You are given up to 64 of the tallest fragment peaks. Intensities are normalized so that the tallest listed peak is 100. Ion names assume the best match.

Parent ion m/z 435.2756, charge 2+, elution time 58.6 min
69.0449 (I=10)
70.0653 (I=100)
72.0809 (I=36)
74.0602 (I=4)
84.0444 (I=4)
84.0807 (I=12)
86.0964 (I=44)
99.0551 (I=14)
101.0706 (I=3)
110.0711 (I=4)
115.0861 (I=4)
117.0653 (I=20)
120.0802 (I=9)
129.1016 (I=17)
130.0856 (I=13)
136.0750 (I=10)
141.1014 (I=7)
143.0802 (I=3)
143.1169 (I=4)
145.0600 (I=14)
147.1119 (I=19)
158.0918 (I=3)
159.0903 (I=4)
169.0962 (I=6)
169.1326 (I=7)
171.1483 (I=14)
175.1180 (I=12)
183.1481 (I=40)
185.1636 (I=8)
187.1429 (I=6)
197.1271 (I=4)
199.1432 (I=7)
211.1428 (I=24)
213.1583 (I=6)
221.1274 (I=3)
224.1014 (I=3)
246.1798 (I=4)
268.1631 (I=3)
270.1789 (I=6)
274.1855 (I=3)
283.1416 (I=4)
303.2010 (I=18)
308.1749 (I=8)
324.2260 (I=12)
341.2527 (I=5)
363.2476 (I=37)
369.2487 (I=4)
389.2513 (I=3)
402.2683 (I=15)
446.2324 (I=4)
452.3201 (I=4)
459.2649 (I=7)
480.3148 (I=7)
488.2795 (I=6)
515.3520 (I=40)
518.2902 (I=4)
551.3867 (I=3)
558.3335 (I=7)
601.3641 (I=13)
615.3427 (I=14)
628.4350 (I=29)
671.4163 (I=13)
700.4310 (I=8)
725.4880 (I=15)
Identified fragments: 70.0653: Imm-P | 72.0809: Imm-V | 84.0807: Imm-K-NH3 | 86.0964: Imm-L/I | 117.0653: a2 | 129.1016: y1-H2O | 130.0856: y1-NH3 | 145.0600: b2 | 147.1119: y1 | 183.1481: internal PL-CO | 185.1636: internal LV-CO | 211.1428: internal PL | 213.1583: internal LV | 224.1014: b3-H2O | 246.1798: y2 | 270.1789: internal LVG | 303.2010: y3 | 324.2260: internal PLL | 363.2476: y7^2 | 369.2487: internal LVGV | 402.2683: y4 | 480.3148: internal PLLVG | 515.3520: y5 | 628.4350: y6 | 725.4880: y7
Ranking:
- GSPLLVGVK, probability 99%
Calculated mass: 868.5382 Da
Mass error: -1.8 ppm
Explained intensity: 69%
Protein: glutamine--fructose-6-phosphate transaminase (isomerizing) (MEDL_32506, A0A8S3SJS4)
Protein positions: 173-181
Measured neutral mass: 868.537 Da
Stretches of unproven order: G1-S2
Probably co-isolated: APVIEALR (2+), giving 169.0962: b2 | 175.1180: y1 | 268.1631: b3 | 488.2795: y4 | 601.3641: y5 | 700.4310: y6

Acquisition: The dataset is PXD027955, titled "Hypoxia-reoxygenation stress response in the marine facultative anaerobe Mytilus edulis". The biological source of the sample is Mytilus edulis. Digestion enzyme: trypsin. Mass spectrometer used: Q Exactive.